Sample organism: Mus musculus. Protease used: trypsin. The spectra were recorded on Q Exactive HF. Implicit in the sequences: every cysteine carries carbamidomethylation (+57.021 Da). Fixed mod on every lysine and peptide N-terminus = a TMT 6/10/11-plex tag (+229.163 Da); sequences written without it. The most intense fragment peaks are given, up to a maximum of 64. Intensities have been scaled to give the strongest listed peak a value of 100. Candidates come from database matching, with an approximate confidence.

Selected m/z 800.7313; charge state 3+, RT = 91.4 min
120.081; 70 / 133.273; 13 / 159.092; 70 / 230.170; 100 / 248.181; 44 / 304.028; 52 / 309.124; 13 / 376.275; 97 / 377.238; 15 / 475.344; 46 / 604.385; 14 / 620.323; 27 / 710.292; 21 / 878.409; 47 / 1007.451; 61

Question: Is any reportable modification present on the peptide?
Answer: The answer is no.

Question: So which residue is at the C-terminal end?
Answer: K = lysine.

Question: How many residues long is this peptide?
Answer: The peptide has 15 residues.

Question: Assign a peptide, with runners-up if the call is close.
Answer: FQDEEEVFEWNNEVK
Estimated probability: 99%

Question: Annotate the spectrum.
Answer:
376.275 y1
475.344 y2
604.385 y3
377.238 b1
620.323 b3
878.409 b5
1007.451 b6
120.081 imm(F)
159.092 imm(W)
230.170 cleaved tag

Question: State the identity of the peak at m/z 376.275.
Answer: The signal at m/z 376.275 is annotated y1: the last residue (K), charge 1+.

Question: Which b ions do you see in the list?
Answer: b1, b3, b5 and b6.